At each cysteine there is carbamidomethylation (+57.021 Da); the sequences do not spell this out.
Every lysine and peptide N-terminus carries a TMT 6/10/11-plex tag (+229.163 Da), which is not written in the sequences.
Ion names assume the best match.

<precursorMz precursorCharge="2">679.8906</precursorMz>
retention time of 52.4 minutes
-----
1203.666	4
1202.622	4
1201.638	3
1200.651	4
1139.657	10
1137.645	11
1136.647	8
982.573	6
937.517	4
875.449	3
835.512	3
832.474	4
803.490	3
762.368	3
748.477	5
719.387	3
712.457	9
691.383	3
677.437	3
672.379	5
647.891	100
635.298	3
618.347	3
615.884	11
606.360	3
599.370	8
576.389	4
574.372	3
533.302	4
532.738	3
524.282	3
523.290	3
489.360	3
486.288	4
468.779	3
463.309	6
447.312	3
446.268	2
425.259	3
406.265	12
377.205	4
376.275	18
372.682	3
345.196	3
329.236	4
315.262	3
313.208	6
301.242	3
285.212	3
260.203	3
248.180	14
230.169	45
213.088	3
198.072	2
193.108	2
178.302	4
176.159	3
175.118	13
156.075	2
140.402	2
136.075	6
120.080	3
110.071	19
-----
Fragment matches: y1 +K at 376.275, y2 +S at 463.309, y3 +L at 576.389, y4 +T at 677.437, y5 +A at 748.477, y6 +S at 835.512, y7 +F at 982.573, b1 +M[+15.9949] at 377.205, b2 +F at 524.282, b4-CH4SO at 618.347, b5-CH4SO at 719.387, b6-CH4SO at 832.474, parent-CH4SO^2 at 647.891, imm. F at 120.080, tag ion at 230.169
Call: M[+15.9949]FSATLSK (prob. 0.90)
Mods: oxidation on M1; Elemental formula: C55[13C]8H105N11[15N]2O17S; Precursor mass error: -1.1 ppm; Explained intensity: 47%; Backbone bonds with an ion: 7 of 7; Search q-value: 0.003; Observed mass: 1357.767 Da; Peptide ends: one end was not made by the enzyme

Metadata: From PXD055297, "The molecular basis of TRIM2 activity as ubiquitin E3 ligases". Species listed for the study: Homo sapiens and Mus musculus. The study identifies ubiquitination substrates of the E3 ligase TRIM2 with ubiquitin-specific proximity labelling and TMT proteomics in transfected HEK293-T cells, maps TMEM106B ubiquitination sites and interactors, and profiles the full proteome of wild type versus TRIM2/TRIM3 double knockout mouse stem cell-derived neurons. Sample details: method: TMT isobaric labelling, high pH reversed-phase fractionation, nanoLC-MS/MS DDA; fraction: fraction 7. The digesting enzyme was trypsin. Fragmented using HCD.